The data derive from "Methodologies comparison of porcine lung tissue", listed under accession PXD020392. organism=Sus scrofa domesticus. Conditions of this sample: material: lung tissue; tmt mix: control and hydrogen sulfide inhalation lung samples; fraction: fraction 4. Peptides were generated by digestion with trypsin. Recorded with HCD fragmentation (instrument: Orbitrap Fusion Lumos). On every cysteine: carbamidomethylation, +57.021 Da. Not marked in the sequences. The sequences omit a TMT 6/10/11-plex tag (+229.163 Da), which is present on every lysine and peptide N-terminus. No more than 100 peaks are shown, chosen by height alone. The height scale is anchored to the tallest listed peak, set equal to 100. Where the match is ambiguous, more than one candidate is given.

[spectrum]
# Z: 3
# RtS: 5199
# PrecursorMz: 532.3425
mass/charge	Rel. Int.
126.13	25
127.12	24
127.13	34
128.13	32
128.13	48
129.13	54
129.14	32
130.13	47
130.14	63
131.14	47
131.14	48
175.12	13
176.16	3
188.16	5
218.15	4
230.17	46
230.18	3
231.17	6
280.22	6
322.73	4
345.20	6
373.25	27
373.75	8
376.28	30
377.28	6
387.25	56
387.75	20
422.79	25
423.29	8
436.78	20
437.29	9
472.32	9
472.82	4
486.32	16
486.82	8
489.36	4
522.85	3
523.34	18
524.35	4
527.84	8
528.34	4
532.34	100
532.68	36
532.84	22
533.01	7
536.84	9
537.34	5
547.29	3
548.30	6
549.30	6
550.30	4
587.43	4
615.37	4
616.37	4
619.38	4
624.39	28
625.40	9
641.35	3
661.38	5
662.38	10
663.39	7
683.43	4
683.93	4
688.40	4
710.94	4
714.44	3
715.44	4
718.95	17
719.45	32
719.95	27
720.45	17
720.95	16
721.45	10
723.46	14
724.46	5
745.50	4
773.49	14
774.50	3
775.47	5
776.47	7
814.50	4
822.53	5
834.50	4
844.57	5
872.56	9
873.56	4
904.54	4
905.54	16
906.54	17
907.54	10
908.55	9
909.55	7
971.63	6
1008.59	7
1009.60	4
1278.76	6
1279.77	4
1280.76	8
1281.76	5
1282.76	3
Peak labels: reporter ion = 130.14; b3(2+) = 387.25; reporter ion = 129.13; reporter ion = 128.13; reporter ion = 131.14; reporter ion = 130.13; reporter ion = 131.14; intact tag = 230.17; reporter ion = 127.13; reporter ion = 129.14; reporter ion = 128.13; y1 = 376.28; y3 = 624.39; reporter ion = 126.13; reporter ion = 127.12; b4(2+) = 436.78; b3(2+) isotope = 387.75; y2 = 523.34; b5(2+) = 486.32; y4 = 723.46; b3 = 773.49; b4(2+) isotope = 437.29; b4 = 872.56; y3 isotope = 625.40; b6(2+) = 536.84; b6-H2O(2+) = 527.84; b5(2+) isotope = 486.82; y7 = 1008.59; y1 isotope = 377.28; intact tag isotope = 231.17; b5 = 971.63; b6(2+) isotope = 537.34; y4 isotope = 724.46; y5 = 822.53; a4 = 844.57; a3 = 745.50; y2 isotope = 524.35; b1 = 587.43; b4 isotope = 873.56; y7 isotope = 1009.60; b6-H2O(2+) isotope = 528.34; b2(2+) = 322.73; b3 isotope = 774.50
Plausible peptides: {"KGEVVTFK": "high"}
Precursor mass error: -0.4 ppm
Intensity explained: 58%
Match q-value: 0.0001
Precursor neutral mass: 1594.006 Da
Order taken from the database: none